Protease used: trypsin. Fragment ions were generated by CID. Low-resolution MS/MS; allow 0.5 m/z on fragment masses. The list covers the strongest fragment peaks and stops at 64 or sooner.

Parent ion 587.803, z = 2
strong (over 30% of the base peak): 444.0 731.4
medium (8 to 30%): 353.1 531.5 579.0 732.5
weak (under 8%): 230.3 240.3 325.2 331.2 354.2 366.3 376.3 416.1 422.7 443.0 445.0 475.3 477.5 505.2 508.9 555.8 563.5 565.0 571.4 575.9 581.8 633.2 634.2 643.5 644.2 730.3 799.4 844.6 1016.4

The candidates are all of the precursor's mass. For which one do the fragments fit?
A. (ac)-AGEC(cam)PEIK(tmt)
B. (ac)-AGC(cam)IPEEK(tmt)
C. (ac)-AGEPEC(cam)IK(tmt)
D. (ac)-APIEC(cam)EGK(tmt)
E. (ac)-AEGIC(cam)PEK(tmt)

(ac)-AGC(cam)IPEEK(tmt) (B).

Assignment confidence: 99%
Annotation: b3 = 331.2 | y1 = 376.3 | a4 = 416.1 | y5^2+ = 422.7 | b4 = 444.0 | b4 M+1 = 445.0 | y2 = 505.2 | y7^2+ = 531.5 | prec-18^2+ = 579.0 | y4 = 731.4 | y4 M+1 = 732.5 | b7 = 799.4 | y5 = 844.6